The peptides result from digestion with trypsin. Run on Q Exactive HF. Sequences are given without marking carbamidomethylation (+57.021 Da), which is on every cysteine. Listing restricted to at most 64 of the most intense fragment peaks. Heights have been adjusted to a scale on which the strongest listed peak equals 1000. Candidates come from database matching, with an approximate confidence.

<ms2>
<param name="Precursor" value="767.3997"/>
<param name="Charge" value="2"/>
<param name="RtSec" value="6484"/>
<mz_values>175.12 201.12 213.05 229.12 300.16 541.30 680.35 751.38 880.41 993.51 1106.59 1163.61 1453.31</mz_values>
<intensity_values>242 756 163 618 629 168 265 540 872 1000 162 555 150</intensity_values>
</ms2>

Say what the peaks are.
y1 (175.12), y7 (751.38), y8 (880.41), y9 (993.51), y10 (1106.59), y11 (1163.61), b2 (229.12), b3 (300.16), b6 (541.30), a2 (201.12)

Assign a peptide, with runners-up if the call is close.
DIAAGLLEATFGAER
Confidence in the match: 0.99
Other candidates: -

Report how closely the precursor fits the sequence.
Theoretical m/z = 767.3990, thus error = +0.9 ppm.

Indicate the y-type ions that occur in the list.
y1, y7, y8, y9, y10 and y11.

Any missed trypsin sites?
No, none.

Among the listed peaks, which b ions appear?
b2, b3 and b6.